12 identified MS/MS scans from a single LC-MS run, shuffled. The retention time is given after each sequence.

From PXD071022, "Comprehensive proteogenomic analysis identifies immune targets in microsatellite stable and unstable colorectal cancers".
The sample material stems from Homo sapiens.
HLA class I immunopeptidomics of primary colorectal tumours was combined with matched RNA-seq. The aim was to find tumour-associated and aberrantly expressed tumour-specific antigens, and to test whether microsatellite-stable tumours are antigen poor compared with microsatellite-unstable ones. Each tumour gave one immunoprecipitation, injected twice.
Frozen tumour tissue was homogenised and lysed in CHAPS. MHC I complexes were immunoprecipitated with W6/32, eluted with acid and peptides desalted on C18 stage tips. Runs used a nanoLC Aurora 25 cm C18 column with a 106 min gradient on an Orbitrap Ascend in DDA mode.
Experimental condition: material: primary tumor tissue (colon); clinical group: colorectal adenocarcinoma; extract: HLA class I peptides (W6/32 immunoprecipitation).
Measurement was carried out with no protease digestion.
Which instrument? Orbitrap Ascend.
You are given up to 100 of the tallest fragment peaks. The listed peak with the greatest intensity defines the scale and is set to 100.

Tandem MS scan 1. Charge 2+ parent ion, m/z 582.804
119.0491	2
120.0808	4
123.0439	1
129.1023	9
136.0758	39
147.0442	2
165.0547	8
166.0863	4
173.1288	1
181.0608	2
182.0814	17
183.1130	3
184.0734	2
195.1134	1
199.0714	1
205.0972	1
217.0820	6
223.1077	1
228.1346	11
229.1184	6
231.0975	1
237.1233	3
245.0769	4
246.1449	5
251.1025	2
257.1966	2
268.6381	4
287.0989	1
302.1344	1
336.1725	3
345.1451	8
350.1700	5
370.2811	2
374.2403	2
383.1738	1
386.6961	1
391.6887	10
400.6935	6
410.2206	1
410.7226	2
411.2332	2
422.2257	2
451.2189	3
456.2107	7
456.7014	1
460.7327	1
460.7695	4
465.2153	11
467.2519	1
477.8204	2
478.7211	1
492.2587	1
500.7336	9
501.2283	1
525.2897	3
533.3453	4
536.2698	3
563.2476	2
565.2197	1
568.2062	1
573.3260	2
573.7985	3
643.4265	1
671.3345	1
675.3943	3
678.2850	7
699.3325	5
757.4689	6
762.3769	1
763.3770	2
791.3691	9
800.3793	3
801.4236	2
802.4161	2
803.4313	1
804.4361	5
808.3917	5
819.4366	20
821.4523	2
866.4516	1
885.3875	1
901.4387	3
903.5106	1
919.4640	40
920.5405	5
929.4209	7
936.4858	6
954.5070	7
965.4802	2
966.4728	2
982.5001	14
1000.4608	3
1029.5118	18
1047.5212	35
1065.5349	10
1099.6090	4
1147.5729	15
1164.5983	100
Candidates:
  DEYNRLKQV	0.99
Ions assigned: 246.1449: y2 | 374.2403: y3 | 643.4265: y5 | 757.4689: y6 | 920.5405: y7 | 460.7695: y7^2+ | 525.2897: y8^2+ | 245.0769: b2 | 678.2850: b5 | 791.3691: b6 | 919.4640: b7 | 1047.5212: b8 | 228.1346: y2-H2O | 229.1184: y2-NH3 | 903.5106: y7-NH3 | 1029.5118: b8-H2O | 217.0820: a2 | 763.3770: a6 | 573.7985: parent-H2O^2+ | 1164.5983: parent | 136.0758: imm Y
Probably co-isolated: RQHNYTEAF/2 at m/z 583.27, with 166.0863: y1 | 237.1233: y2 | 422.2257: b3 | 536.2698: b4 | 699.3325: b5 | 800.3793: b6 | 929.4209: b7 | 1000.4608: b8
Retention time: 40.3 min

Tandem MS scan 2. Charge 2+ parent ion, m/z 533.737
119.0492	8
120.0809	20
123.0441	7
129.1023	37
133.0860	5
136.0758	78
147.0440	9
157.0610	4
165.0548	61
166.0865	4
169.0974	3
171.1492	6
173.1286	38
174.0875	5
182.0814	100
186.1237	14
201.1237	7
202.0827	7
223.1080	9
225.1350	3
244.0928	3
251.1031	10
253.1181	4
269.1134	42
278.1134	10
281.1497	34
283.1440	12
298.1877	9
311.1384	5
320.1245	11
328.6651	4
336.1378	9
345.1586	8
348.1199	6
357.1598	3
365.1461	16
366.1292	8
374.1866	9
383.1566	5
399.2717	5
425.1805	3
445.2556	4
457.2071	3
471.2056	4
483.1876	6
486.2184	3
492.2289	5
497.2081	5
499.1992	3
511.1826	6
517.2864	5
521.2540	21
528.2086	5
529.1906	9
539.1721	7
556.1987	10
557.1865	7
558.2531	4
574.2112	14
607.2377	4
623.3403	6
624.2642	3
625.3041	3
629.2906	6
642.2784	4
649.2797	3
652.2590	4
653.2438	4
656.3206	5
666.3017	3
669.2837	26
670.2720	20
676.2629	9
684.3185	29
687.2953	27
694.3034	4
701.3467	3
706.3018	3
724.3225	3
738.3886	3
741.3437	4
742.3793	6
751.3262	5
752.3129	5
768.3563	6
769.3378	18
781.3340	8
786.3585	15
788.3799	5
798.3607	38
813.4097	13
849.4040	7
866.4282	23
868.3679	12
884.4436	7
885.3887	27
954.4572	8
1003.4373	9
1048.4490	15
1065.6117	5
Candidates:
  GKGMFYNSY	0.99
Ions assigned: 182.0814: y1 | 269.1134: y2 | 383.1566: y3 | 186.1237: b2 | 374.1866: b4 | 521.2540: b5 | 684.3185: b6 | 798.3607: b7 | 885.3887: b8 | 251.1031: y2-H2O | 365.1461: y3-H2O | 366.1292: y3-NH3 | 528.2086: y4-H2O | 529.1906: y4-NH3 | 676.2629: y5-NH3 | 169.0974: b2-NH3 | 225.1350: b3-H2O | 357.1598: b4-NH3 | 666.3017: b6-H2O | 781.3340: b7-NH3 | 868.3679: b8-NH3 | 656.3206: a6 | 174.0875: internal NS-CO | 202.0827: internal NS | 278.1134: internal YN | 283.1440: internal FY-CO | 311.1384: internal FY | 336.1378: internal GMF | 425.1805: internal FYN | 499.1992: internal GMFY | 120.0809: imm F | 136.0758: imm Y
Probably co-isolated: LSELKPMSY/2 at m/z 534.28, with 201.1237: b2 | 497.2081: y4 | 625.3041: y5 | 738.3886: y6 | 954.4572: y8
Retention time: 63.4 min

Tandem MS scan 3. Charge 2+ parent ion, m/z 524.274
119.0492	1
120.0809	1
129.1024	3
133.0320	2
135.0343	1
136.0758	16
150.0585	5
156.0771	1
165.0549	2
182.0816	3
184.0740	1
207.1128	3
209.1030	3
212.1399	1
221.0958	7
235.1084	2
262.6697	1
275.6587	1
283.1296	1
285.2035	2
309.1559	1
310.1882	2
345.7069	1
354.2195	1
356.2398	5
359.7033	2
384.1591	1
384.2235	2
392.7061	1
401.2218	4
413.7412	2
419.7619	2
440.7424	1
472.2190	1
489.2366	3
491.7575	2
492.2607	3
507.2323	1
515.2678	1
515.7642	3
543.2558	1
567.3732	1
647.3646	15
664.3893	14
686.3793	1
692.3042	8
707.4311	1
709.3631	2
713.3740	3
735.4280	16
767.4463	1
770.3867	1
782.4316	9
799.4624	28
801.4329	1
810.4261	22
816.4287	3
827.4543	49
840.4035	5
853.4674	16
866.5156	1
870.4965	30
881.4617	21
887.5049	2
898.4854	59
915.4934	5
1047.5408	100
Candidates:
  RKAPPNYAM	0.99
Ions assigned: 150.0585: y1 | 221.0958: y2 | 384.1591: y3 | 692.3042: y6 | 285.2035: b2 | 356.2398: b3 | 664.3893: b6 | 827.4543: b7 | 898.4854: b8 | 647.3646: b6-NH3 | 810.4261: b7-NH3 | 881.4617: b8-NH3 | 440.7424: b8-H2O^2+ | 799.4624: a7 | 870.4965: a8 | 515.2678: parent-H2O^2+ | 515.7642: parent-NH3^2+ | 1047.5408: parent | 207.1128: internal YA-CO | 235.1084: internal YA | 309.1559: internal PPN | 472.2190: internal PPNY | 543.2558: internal PPNYA | 136.0758: imm Y
Retention time: 27.5 min

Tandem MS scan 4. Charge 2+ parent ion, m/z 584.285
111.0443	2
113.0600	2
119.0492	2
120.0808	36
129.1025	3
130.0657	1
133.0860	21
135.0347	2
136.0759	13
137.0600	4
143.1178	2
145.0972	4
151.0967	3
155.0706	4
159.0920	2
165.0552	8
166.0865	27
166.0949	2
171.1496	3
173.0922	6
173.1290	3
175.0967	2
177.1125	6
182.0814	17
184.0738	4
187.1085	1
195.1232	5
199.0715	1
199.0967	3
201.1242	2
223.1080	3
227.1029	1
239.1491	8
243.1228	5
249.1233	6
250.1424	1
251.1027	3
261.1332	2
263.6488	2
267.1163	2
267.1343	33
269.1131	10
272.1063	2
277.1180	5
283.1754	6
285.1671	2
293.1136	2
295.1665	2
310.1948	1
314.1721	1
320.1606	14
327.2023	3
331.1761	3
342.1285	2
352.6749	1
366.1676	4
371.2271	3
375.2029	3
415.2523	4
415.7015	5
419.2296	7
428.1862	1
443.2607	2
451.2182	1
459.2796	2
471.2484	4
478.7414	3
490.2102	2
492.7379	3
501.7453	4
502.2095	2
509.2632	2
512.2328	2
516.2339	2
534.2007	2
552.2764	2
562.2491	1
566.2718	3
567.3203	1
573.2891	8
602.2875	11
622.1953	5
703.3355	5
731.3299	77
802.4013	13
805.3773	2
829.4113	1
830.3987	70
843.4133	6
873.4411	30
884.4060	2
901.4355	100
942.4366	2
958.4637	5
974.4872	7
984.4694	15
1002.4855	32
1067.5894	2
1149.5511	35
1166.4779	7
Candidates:
  RQWMEVATF	0.99
Ions assigned: 166.0865: y1 | 267.1343: y2 | 285.1671: b2 | 471.2484: b3 | 602.2875: b4 | 731.3299: b5 | 366.1676: b5^2+ | 830.3987: b6 | 415.7015: b6^2+ | 901.4355: b7 | 451.2182: b7^2+ | 1002.4855: b8 | 501.7453: b8^2+ | 249.1233: y2-H2O | 320.1606: y3-H2O | 419.2296: y4-H2O | 884.4060: b7-NH3 | 984.4694: b8-H2O | 492.7379: b8-H2O^2+ | 703.3355: a5 | 802.4013: a6 | 873.4411: a7 | 974.4872: a8 | 145.0972: internal AT-CO | 173.0922: internal AT | 120.0808: imm F | 159.0920: imm W
Retention time: 90.5 min

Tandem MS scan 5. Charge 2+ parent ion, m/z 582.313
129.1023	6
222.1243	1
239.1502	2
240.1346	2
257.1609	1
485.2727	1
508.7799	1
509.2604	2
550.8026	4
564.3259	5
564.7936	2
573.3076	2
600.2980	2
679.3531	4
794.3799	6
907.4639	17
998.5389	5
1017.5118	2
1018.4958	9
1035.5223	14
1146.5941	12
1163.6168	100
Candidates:
  KQIDDNRKF	0.99
Ions assigned: 564.3259: y4 | 679.3531: y5 | 794.3799: y6 | 907.4639: y7 | 1035.5223: y8 | 257.1609: b2 | 485.2727: b4 | 600.2980: b5 | 998.5389: b8 | 1017.5118: y8-H2O | 1018.4958: y8-NH3 | 509.2604: y8-H2O^2+ | 239.1502: b2-H2O | 240.1346: b2-NH3 | 573.3076: parent-H2O^2+ | 1163.6168: parent
Retention time: 20.2 min

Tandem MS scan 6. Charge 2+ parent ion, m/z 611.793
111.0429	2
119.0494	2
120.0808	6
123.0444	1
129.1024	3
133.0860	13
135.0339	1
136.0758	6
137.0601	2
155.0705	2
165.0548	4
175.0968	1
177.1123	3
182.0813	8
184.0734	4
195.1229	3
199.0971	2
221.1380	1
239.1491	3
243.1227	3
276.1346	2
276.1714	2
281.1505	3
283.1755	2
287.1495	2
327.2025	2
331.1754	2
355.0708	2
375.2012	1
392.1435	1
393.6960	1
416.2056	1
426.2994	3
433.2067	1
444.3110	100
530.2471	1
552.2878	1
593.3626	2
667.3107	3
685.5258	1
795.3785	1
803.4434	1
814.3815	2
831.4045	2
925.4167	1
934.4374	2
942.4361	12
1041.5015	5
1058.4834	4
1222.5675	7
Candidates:
  FKFEDFQVY	0.99
Ions assigned: 182.0813: y1 | 281.1505: y2 | 276.1714: b2 | 552.2878: b4 | 667.3107: b5 | 814.3815: b6 | 942.4361: b7 | 1041.5015: b8 | 1058.4834: y8-NH3 | 925.4167: b7-NH3 | 375.2012: internal FQV | 392.1435: internal FED | 120.0808: imm F | 136.0758: imm Y
Retention time: 104.3 min

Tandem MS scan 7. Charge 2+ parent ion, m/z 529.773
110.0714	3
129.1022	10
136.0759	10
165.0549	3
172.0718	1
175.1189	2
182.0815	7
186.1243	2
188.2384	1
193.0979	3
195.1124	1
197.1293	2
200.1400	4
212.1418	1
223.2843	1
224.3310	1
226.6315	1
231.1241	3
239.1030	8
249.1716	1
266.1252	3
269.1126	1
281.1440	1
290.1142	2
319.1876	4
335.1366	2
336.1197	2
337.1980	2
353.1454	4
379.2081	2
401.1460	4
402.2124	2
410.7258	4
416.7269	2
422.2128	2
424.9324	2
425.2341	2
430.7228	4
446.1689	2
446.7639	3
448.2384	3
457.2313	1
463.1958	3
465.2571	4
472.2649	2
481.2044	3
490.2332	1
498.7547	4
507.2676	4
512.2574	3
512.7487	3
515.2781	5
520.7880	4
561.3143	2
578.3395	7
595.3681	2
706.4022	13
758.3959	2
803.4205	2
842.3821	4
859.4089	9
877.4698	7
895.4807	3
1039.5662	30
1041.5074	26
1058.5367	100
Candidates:
  AKHQLQNGY	0.99
Ions assigned: 182.0815: y1 | 239.1030: y2 | 353.1454: y3 | 481.2044: y4 | 859.4089: y7 | 200.1400: b2 | 337.1980: b3 | 465.2571: b4 | 578.3395: b5 | 706.4022: b6 | 410.7258: b7^2+ | 877.4698: b8 | 335.1366: y3-H2O | 336.1197: y3-NH3 | 463.1958: y4-H2O | 842.3821: y7-NH3 | 319.1876: b3-H2O | 561.3143: b5-NH3 | 803.4205: b7-NH3 | 402.2124: b7-NH3^2+ | 430.7228: b8-NH3^2+ | 1058.5367: parent | 379.2081: internal HQL | 507.2676: internal HQLQ | 110.0714: imm H | 136.0759: imm Y
Retention time: 17.9 min

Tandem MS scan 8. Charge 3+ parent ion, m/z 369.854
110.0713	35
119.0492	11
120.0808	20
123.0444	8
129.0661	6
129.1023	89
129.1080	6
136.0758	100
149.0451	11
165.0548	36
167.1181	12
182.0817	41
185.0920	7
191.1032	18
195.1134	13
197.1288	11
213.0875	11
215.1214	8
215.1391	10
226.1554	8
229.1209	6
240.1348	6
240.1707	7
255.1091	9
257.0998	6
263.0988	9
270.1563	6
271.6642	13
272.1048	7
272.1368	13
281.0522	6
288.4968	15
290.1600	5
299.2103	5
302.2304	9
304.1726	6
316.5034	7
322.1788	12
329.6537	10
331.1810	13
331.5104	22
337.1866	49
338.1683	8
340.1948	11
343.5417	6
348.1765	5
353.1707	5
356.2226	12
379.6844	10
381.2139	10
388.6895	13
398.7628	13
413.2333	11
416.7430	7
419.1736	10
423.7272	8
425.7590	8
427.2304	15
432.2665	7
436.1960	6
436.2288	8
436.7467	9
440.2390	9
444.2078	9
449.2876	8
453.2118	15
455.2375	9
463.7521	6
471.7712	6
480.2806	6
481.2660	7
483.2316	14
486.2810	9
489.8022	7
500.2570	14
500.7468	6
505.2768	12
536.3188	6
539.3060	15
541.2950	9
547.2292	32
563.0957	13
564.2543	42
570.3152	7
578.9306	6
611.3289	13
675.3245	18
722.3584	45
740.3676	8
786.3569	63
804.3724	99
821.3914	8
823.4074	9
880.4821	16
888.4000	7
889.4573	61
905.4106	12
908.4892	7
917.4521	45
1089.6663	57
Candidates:
  DRM(+15.99)QKEITA	0.99
Ions assigned: 191.1032: y2 | 331.5104: y8^3+ | 272.1368: b2 | 419.1736: b3 | 547.2292: b4 | 675.3245: b5 | 338.1683: b5^2+ | 804.3724: b6 | 917.4521: b7 | 255.1091: b2-NH3 | 483.2316: b4-CH4SO | 611.3289: b5-CH4SO | 329.6537: b5-NH3^2+ | 740.3676: b6-CH4SO | 786.3569: b6-H2O | 500.7468: b8-H2O^2+ | 889.4573: a7
Retention time: 16.0 min

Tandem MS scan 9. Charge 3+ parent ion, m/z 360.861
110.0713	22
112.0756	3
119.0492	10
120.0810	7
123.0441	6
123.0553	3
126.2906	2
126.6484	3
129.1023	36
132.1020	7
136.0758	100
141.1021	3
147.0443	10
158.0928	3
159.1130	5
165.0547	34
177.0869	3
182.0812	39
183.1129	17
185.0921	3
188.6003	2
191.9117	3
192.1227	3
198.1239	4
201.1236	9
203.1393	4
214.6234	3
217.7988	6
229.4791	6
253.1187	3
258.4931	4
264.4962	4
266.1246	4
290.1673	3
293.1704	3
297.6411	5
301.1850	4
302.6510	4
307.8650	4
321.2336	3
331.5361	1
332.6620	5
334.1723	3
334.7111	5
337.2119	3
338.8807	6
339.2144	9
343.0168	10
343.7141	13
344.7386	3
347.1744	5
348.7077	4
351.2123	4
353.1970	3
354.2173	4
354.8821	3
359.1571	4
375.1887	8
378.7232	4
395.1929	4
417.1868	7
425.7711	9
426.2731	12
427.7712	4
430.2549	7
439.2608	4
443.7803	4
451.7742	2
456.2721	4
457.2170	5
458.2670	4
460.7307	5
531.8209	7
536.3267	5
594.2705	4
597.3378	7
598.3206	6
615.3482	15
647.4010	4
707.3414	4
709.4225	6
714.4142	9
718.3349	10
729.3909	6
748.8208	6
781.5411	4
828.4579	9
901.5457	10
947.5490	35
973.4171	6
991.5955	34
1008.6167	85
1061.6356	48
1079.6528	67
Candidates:
  KKVDGSVNAY	0.99
Ions assigned: 182.0812: y1 | 253.1187: y2 | 129.1023: b2^2+ | 615.3482: b6 | 714.4142: b7 | 828.4579: b8 | 597.3378: b6-H2O | 598.3206: b6-NH3 | 348.7077: b7-H2O^2+ | 359.1571: internal VDGS | 136.0758: imm Y
Retention time: 21.1 min

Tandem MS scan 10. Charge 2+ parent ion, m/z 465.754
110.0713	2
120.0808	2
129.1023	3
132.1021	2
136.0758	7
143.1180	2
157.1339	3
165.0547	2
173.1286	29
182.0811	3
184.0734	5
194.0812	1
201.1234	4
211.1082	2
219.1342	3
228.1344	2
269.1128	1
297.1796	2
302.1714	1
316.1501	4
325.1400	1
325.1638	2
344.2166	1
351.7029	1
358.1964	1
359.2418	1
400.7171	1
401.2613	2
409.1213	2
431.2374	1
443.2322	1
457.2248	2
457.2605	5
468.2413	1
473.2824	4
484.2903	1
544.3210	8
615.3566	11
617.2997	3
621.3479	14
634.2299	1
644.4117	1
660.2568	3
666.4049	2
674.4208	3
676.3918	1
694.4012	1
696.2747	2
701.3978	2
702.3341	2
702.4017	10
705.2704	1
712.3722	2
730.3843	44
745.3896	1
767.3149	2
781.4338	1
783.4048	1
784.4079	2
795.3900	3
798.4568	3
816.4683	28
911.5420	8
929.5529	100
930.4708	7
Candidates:
  SLDAANARL	0.99
Ions assigned: 132.1021: y1 | 359.2418: y3 | 473.2824: y4 | 544.3210: y5 | 615.3566: y6 | 730.3843: y7 | 201.1234: b2 | 316.1501: b3 | 712.3722: y7-H2O | 173.1286: a2
Retention time: 48.3 min

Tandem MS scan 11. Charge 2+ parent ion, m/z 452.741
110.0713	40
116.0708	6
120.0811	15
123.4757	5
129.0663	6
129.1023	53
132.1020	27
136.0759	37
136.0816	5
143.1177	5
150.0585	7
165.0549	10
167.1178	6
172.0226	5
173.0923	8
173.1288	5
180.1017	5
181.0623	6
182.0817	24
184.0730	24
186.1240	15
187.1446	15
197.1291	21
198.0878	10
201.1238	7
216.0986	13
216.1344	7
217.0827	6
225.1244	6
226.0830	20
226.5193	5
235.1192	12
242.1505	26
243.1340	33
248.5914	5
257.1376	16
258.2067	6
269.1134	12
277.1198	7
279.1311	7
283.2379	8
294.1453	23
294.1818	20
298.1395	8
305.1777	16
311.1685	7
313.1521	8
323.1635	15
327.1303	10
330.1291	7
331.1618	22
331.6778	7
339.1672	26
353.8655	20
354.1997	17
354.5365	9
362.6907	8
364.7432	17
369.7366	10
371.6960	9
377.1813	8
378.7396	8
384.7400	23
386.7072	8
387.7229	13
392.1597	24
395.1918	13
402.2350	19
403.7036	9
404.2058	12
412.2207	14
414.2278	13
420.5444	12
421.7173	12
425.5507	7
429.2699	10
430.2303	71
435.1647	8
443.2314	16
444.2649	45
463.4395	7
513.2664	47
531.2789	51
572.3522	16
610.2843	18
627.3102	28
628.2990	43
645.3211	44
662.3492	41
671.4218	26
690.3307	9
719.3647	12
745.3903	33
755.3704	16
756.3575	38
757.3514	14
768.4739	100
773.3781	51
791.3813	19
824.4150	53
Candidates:
  KSDVTNQL	0.99
Ions assigned: 132.1020: y1 | 216.1344: b2 | 331.1618: b3 | 430.2303: b4 | 531.2789: b5 | 645.3211: b6 | 323.1635: b6^2+ | 773.3781: b7 | 242.1505: y2-H2O | 243.1340: y2-NH3 | 313.1521: b3-H2O | 412.2207: b4-H2O | 513.2664: b5-H2O | 257.1376: b5-H2O^2+ | 627.3102: b6-H2O | 628.2990: b6-NH3 | 755.3704: b7-H2O | 756.3575: b7-NH3 | 402.2350: a4
Retention time: 29.1 min

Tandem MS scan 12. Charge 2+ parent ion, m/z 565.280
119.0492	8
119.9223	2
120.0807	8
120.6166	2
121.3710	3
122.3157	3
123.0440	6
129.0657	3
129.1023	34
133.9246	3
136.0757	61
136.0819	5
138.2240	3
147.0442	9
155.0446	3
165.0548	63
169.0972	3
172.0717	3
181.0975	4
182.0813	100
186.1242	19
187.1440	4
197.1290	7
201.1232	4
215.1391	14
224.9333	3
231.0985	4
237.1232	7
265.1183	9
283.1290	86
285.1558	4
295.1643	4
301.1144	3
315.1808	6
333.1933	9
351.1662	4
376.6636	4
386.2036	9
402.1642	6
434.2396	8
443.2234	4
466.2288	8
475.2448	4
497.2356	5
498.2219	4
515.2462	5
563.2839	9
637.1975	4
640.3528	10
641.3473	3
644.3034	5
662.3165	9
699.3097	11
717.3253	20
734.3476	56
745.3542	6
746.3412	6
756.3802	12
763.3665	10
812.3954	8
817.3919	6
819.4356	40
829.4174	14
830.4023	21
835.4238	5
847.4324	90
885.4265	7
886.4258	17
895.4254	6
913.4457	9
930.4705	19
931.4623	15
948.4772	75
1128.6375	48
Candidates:
  GKFTEGNITY	0.99
Ions assigned: 182.0813: y1 | 283.1290: y2 | 186.1242: b2 | 333.1933: b3 | 434.2396: b4 | 563.2839: b5 | 734.3476: b7 | 847.4324: b8 | 948.4772: b9 | 265.1183: y2-H2O | 169.0972: b2-NH3 | 315.1808: b3-H2O | 717.3253: b7-NH3 | 829.4174: b8-H2O | 830.4023: b8-NH3 | 930.4705: b9-H2O | 931.4623: b9-NH3 | 466.2288: b9-NH3^2+ | 819.4356: a8 | 172.0717: internal GN | 187.1440: internal IT-CO | 197.1290: internal IT-H2O | 215.1391: internal IT | 231.0985: internal TE | 285.1558: internal GNI | 301.1144: internal EGN | 386.2036: internal GNIT | 402.1642: internal TEGN | 120.0807: imm F | 136.0757: imm Y
Retention time: 57.2 min